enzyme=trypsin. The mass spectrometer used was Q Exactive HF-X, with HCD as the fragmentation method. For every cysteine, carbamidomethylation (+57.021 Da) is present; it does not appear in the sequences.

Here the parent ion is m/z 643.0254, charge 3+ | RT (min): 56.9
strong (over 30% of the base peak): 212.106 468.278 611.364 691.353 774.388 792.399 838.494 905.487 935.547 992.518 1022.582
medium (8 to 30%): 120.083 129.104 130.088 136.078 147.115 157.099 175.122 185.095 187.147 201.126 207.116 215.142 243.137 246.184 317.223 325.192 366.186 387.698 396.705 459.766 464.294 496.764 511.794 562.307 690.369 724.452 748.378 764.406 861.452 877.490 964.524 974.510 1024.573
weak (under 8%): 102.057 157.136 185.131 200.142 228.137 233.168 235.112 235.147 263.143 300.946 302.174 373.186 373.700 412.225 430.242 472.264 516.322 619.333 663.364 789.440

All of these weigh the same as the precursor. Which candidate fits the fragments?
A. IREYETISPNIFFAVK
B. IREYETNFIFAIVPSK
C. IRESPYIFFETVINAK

The answer is A.

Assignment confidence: near certain, 99%
Peak annotations: 102.057 imm E; 120.083 imm F; 129.104 y1-H2O; 130.088 y1-NH3; 136.078 imm Y; 147.115 y1; 157.099 int(SP-CO); 185.095 int(SP); 187.147 int(TI-CO); 200.142 int(NI-CO); 201.126 int(IS); 212.106 int(PN); 215.142 int(TI); 228.137 int(NI); 246.184 y2; 302.174 int(TIS); 317.223 y3; 325.192 int(PNI); 366.186 int(FFA); 387.698 b6-H2O²⁺; 396.705 b6²⁺; 412.225 int(ISPN); 459.766 y8-NH3²⁺; 464.294 y4; 468.278 y8²⁺; 472.264 int(PNIF); 496.764 b8²⁺; 511.794 y9²⁺; 562.307 b4; 611.364 y5; 619.333 int(PNIFF); 690.369 int(PNIFFA); 691.353 b5; 724.452 y6; 764.406 a6; 774.388 b6-H2O; 792.399 b6; 838.494 y7; 877.490 a7; 905.487 b7; 935.547 y8; 964.524 a8; 974.510 b8-H2O; 992.518 b8; 1022.582 y9